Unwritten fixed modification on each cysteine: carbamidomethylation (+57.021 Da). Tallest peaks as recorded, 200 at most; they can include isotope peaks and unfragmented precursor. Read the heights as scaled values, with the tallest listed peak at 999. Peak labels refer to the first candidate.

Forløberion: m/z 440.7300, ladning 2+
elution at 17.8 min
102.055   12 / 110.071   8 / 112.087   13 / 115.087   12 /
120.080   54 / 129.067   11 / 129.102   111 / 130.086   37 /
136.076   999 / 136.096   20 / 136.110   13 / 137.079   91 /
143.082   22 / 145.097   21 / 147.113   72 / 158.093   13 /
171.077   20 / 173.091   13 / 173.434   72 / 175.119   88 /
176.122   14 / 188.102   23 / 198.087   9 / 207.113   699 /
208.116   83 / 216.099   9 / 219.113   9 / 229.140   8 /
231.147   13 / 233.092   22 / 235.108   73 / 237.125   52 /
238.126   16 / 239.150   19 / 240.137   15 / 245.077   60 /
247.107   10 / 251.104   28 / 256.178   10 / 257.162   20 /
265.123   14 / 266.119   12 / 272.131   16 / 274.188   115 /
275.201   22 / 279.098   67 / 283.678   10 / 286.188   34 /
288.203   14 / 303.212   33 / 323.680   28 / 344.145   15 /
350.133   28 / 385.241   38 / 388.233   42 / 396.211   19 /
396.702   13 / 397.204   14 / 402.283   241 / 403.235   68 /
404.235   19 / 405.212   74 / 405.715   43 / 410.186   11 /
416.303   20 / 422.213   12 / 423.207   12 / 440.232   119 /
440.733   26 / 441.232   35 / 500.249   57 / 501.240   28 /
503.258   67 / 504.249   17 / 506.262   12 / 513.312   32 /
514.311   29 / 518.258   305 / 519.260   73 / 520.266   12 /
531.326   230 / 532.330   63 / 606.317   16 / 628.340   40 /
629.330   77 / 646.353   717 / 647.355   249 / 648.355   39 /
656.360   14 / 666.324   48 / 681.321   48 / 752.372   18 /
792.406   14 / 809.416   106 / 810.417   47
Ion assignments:
147.113	y1 +K
303.212	y2 +R
402.283	y3 +V
531.326	y4 +E
646.353	y5 +D
323.680	y5^2
809.416	y6 +Y
405.212	y6^2
235.108	b2 +AY
350.133	b3 +D
129.102	y1-H2O
130.086	y1-NH3
286.188	y2-NH3
513.312	y4-H2O
257.162	y4-H2O^2
628.340	y5-H2O
629.330	y5-NH3
396.211	y6-H2O^2
396.702	y6-NH3^2
207.113	a2
440.733	precursor^2
245.077	int DE
251.104	int YD-CO
256.178	int VR
279.098	int YD
344.145	int DEV
500.249	int DEVR
102.055	E immonium
112.087	R-NH3 immonium
136.076	Y immonium
137.079	Y immonium 13C
208.116	a2 13C
405.715	y6^2 13C
532.330	y4 13C
647.355	y5 13C
648.355	y5 13C2
810.417	y6 13C
Likeliest peptide: AYDEVRK
Match confidence: 0.99
Lower-ranked matches: none
Modifications: none | Elemental formula: C38H61N11O13 | Precursor error: +0.5 ppm | Intensity explained: 71% | Bond coverage: 6 of 6 | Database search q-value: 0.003 | Protein's organism: Fusobacterium nucleatum | Precursor neutral mass: 879.445 Da | Specificity: one end was not made by the enzyme | Order not fixed by the main ion series: none

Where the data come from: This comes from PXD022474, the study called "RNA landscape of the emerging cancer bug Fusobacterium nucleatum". The sample under study is from Fusobacterium nucleatum subsp. nucleatum ATCC 23726. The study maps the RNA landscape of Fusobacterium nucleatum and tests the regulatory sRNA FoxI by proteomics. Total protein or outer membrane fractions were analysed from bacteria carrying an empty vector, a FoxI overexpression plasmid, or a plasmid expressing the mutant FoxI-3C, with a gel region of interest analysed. Enzymatic digestion was performed using trypsin. Fragmentation was carried out by HCD, with Orbitrap Fusion as the instrument.